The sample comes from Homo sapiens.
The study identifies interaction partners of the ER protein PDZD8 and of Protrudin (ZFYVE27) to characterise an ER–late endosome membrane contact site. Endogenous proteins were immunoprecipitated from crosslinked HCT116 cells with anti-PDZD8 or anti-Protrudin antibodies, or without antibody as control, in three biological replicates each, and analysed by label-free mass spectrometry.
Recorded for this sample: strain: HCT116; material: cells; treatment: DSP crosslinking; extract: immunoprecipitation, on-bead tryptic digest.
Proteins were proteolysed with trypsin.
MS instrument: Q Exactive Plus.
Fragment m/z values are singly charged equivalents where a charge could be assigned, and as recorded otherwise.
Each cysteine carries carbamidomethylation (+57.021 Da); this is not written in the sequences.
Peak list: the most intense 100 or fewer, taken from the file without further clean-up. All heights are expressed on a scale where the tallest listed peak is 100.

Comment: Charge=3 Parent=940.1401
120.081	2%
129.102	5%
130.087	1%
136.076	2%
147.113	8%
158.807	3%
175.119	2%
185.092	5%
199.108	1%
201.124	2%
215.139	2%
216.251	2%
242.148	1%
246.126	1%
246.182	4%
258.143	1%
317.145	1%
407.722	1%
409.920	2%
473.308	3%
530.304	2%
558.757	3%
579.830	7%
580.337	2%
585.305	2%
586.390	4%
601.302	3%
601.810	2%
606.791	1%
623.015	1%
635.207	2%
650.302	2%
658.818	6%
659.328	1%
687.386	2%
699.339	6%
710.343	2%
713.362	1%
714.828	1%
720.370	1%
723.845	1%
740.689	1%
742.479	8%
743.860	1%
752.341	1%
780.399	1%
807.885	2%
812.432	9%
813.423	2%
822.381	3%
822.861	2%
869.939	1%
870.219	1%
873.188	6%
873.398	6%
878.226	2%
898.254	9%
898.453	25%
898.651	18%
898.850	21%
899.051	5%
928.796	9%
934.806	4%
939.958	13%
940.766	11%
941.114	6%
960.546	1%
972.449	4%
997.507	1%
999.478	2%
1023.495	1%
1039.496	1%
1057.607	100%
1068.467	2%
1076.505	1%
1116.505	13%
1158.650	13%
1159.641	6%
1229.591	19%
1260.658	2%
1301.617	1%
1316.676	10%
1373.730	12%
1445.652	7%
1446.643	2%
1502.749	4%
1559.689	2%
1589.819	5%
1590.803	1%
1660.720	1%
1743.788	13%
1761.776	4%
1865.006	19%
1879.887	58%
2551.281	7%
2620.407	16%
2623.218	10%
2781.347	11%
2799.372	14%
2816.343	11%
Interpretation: GGADRIELCSGLSEGGTTPSMGVLQVVK, 99%
Formula: C117H200N34O42S2
Measured neutral mass: 2817.398 Da
Order not shown by the fragments: G1-E7, S10-G11, S20-M21, G22-V23, Q25-V26
Peaks accounted for: 147.113 = y1, 246.182 = y2, 473.308 = y4, 586.390 = y5, 742.479 = y7, 960.546 = y9, 1057.607 = y10, 1158.650 = y11, 579.830 = y11++, 1373.730 = y14, 687.386 = y14++, 1589.819 = y16, 699.339 = b7, 812.432 = b8, 972.449 = b9, 1116.505 = b11, 558.757 = b11++, 1229.591 = b12, 658.818 = b13++, 1445.652 = b14, 1559.689 = b16, 1761.776 = b18, 129.102 = y1-H2O, 130.087 = y1-NH3, 606.791 = b12-NH3++, 650.302 = b13-NH3++, 714.828 = b14-NH3++, 822.381 = b17-NH3++, 1743.788 = b18-H2O, 185.092 = internal-PS, 199.108 = internal-TP, 201.124 = internal-LS, 242.148 = internal-LQ, 258.143 = internal-SGL, 317.145 = internal-GGTT, 585.305 = internal-PSMGVL, 580.337 = y11++ isotope